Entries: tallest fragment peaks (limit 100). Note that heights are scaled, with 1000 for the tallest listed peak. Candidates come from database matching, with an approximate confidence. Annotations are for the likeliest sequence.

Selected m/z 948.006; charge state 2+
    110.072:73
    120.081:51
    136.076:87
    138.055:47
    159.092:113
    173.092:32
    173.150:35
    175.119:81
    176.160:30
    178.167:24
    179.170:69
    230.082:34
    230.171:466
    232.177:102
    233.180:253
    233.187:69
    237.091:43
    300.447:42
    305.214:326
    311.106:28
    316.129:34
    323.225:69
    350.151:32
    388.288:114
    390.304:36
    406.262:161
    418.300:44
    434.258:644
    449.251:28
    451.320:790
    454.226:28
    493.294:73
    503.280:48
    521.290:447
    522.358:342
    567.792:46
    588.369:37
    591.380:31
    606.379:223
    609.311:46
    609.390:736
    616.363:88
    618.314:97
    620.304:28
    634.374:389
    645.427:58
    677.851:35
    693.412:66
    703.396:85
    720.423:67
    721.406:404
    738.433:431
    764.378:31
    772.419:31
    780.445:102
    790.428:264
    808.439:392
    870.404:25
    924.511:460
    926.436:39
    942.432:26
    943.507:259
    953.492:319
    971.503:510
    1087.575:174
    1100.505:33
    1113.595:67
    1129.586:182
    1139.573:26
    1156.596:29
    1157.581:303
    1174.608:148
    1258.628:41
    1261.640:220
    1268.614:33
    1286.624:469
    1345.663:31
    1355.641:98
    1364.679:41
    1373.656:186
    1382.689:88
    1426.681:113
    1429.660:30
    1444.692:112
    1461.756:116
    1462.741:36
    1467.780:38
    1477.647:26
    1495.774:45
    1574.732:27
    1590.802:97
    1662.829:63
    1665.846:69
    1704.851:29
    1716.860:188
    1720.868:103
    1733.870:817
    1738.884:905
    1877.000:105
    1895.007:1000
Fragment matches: 451.320: y1+, 522.358: y2+, 609.390: y3+, 738.433: y4+, 924.511: y5+, 1087.575: y6+, 1174.608: y7+, 1261.640: y8+, 1461.756: y10+, 434.258: b1+, 521.290: b2+, 634.374: b3+, 721.406: b4+, 808.439: b5+, 971.503: b6+, 1157.581: b7+, 1286.624: b8+, 1373.656: b9+, 1444.692: b10+, 591.380: y3-H2O+, 720.423: y4-H2O+, 1156.596: y7-H2O+, 503.280: b2-H2O+, 616.363: b3-H2O+, 703.396: b4-H2O+, 790.428: b5-H2O+, 953.492: b6-H2O+, 1139.573: b7-H2O+, 1268.614: b8-H2O+, 1355.641: b9-H2O+, 1426.681: b10-H2O+, 406.262: a1+, 493.294: a2+, 606.379: a3+, 693.412: a4+, 780.445: a5+, 943.507: a6+, 1129.586: a7+, 1258.628: a8+, 1345.663: a9+, 1895.007: prec+, 316.129: internal WE, 350.151: internal YW, 136.076: immonium Y, 159.092: immonium W, 305.214: whole tag
Proposed peptide: (tmtpro)-ESLSSYWESAK(tmtpro), probability 0.99
Calculated monoisotopic mass: 1893.9969 Da
Matched intensity: 69%
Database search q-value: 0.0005
Protein match: Apolipoprotein C-II (APOC2, P02655)
Location: 42-52
Protein's organism: Homo sapiens

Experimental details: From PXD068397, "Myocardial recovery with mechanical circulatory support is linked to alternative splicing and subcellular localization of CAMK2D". Sample: Homo sapiens. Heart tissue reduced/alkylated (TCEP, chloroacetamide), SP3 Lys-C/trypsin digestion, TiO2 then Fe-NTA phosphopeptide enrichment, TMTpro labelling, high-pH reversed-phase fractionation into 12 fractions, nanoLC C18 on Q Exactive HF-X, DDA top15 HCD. Digestion: trypsin. Measured on Q Exactive HF-X. Fragment m/z values are singly charged equivalents where a charge could be assigned, and as recorded otherwise.